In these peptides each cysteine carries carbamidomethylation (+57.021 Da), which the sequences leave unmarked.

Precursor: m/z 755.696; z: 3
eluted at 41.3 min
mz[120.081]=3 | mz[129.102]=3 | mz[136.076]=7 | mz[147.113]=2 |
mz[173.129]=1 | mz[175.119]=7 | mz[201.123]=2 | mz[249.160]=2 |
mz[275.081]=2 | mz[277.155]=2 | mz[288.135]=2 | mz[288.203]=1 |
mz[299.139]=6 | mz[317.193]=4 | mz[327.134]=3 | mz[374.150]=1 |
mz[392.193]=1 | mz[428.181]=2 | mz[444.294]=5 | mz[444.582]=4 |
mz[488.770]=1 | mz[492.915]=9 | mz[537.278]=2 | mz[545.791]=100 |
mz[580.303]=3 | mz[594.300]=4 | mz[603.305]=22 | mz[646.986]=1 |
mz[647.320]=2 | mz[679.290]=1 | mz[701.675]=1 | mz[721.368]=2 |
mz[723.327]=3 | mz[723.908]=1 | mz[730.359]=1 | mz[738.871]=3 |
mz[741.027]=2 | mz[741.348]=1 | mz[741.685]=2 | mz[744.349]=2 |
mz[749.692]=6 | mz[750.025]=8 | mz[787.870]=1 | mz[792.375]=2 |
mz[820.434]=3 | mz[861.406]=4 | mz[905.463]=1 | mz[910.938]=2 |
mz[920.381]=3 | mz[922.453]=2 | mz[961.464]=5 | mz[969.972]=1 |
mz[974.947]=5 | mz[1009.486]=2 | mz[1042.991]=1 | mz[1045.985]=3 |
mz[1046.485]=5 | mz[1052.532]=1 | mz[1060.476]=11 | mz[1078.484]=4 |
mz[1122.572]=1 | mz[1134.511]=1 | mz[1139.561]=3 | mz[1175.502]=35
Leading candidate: YYTVFDRDN[+0.9840]NRVGFAEAAR (confidence 99%)
PTMs: deamidation on N9
Chemical formula: C100H145N29O32
Bond coverage: 10 of 18
Source protein: Cathepsin D (CTSD, P07339)
Organism: Homo sapiens
Observed mass: 2264.066 Da
Residues whose order the peaks leave open: V4-D6, R7-D8, G13-E16
Fragment ions: 545.791 -> y10 2+; 1175.502 -> b9; 603.305 -> y11 2+; 1060.476 -> b8; 750.025 -> p-NH3 3+; 136.076 -> Y immonium; 175.119 -> y1; 299.139 -> a2; 749.692 -> p-H2O 3+; 961.464 -> y17-NH3 2+; 1046.485 -> b18 2+ M+1; 974.947 -> b16 2+; 317.193 -> y3; 861.406 -> y15-NH3 2+; 594.300 -> y11-H2O 2+; 120.081 -> F immonium; 723.327 -> b11 2+; 1045.985 -> b18 2+; 738.871 -> y13 2+; 327.134 -> b2; 820.434 -> y8; 910.938 -> y16-NH3 2+; 721.368 -> y7; 428.181 -> b3; 537.278 -> y10-NH3 2+; 201.123 -> internal-TV; 647.320 -> y6-NH3; 488.770 -> y9 2+; 969.972 -> y17 2+; 173.129 -> internal-TV-CO; 1042.991 -> y18-NH3 2+; 646.986 -> y17 3+; 787.870 -> y14-NH3 2+; 730.359 -> y13-NH3 2+

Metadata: The sample analysed here came from Homo sapiens. The sample: clinical group: histologically normal; time: adult; material: adrenal gland; extract: SDS-PAGE gel protein fractionation; method: gel fractionation, LTQ Orbitrap Velos; fraction: 16. enzyme=trypsin. How were the ions fragmented? By HCD.